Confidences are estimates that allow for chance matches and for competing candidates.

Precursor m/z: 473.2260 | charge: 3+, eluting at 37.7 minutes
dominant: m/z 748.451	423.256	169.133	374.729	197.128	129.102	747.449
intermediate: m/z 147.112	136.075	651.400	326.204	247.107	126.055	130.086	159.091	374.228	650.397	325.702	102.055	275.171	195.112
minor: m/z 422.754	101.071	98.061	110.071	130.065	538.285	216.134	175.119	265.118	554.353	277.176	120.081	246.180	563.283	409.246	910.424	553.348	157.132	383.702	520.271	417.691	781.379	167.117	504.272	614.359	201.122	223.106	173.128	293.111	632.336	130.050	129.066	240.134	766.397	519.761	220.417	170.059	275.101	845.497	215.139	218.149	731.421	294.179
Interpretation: EYSKEGWEYVK (prob. 99%)
Monoisotopic mass: 1416.6561 Da; Precursor error: +0.0 ppm; Matched intensity: 23%; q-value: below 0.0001; From protein: MICOS complex subunit MIC13 (MICOS13, Q5XKP0); Species: Homo sapiens
Annotation:
  147.112 y_1 +K
  246.180 y_2 +V
  409.246 y_3 +Y
  538.285 y_4 +E
  781.379 y_6 +GW
  910.424 y_7 +E
  519.761 y_8^2+ +K
  563.283 y_9^2+ +S
  293.111 b_2 +EY
  129.102 y_1-H2O
  130.086 y_1-NH3
  520.271 y_4-H2O
  275.101 b_2-H2O
  102.055 a_1
  265.118 a_2
  136.075 immonium Y
  159.091 immonium W

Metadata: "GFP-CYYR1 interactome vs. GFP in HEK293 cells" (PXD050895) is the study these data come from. Species of origin: Homo sapiens. Conditions of this sample: strain: HEK293; material: cell lysate; extract: GFP-Trap affinity pull-down. Protease for the digest: trypsin. Which instrument and fragmentation? Q Exactive HF-X and HCD.